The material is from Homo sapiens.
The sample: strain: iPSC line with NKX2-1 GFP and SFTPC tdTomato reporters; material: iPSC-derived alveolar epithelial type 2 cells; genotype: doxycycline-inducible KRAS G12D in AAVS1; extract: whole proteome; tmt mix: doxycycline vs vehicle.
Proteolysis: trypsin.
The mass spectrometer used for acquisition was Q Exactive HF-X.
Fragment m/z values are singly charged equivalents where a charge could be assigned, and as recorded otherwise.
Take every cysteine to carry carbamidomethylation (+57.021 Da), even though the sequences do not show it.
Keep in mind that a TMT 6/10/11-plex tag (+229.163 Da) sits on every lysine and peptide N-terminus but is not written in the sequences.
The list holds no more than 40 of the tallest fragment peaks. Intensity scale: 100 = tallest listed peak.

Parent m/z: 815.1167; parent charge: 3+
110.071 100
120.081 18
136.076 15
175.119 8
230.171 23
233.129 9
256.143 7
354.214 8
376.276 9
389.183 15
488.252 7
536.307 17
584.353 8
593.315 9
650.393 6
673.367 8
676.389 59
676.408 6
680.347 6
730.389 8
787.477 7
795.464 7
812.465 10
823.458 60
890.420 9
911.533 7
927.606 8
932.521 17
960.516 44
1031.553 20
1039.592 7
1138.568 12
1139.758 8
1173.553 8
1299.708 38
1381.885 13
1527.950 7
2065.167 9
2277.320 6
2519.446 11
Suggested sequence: AFLDFHALPYQVVEVNPVR, probability 99%
Modifications: only the fixed ones | Chemical formula: C113[13C]4H176N27[15N]O29 | Error: +0.8 ppm | Protein: Prostaglandin E synthase 2 (PTGES2, Q9H7Z7) | Protein positions: 118-136 | Precursor neutral mass: 2442.328 Da | Order taken from the database: A1-D4, P9-Y10, V13-E14, V15-V18
Peak labels: 110.071 -> imm H | 823.458 -> b5 | 676.389 -> b4 | 960.516 -> b6 | 1299.708 -> y11 | 230.171 -> intact tag | 1031.553 -> b7 | 120.081 -> imm F | 932.521 -> a6 | 136.076 -> imm Y | 389.183 -> internal-PYQ | 812.465 -> y7 | 593.315 -> y10-NH3++ | 354.214 -> y3-NH3 | 175.119 -> y1 | 584.353 -> y5 | 911.533 -> y8 | 1039.592 -> y9 | 795.464 -> a5 | 488.252 -> internal-PYQV